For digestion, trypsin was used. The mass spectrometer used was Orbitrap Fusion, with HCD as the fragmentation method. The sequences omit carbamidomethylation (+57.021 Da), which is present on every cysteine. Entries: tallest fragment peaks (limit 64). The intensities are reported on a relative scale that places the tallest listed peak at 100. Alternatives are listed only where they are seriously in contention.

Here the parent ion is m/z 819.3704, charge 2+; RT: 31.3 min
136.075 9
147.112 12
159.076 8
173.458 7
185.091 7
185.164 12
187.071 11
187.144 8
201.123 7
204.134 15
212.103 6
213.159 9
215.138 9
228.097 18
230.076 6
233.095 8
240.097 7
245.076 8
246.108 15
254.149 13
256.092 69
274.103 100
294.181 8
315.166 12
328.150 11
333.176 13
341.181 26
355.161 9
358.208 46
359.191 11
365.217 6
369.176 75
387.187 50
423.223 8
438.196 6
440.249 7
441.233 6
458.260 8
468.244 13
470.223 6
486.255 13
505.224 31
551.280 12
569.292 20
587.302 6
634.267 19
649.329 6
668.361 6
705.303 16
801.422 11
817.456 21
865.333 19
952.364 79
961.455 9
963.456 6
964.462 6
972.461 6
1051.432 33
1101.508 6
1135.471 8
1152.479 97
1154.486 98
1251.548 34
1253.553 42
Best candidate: DGTLVTVSCAEGDEGK 99%
Mods: only the fixed ones; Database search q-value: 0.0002; Precursor neutral mass: 1636.726 Da
Identified fragments: y1 (147.11) | internal GT (159.08) | internal LV-CO (185.16) | internal EG (187.07) | internal TL-CO (187.14) | internal VT (201.12) | y2 (204.13) | internal LV (213.16) | internal TL (215.14) | internal DE (245.08) | a3 (246.11) | b3-H2O (256.09) | b3 (274.10) | y3-H2O (315.17) | y3 (333.18) | a4 (359.19) | b4-H2O (369.18) | b4 (387.19) | a5 (458.26) | b5-H2O (468.24) | b5 (486.26) | y5 (505.22) | b6-H2O (569.29) | b6 (587.30) | y6 (634.27) | b7-H2O (668.36) | y7 (705.30) | y8 (865.33) | y9 (952.36) | y10 (1051.43) | y11 (1152.48) | y12 (1251.55)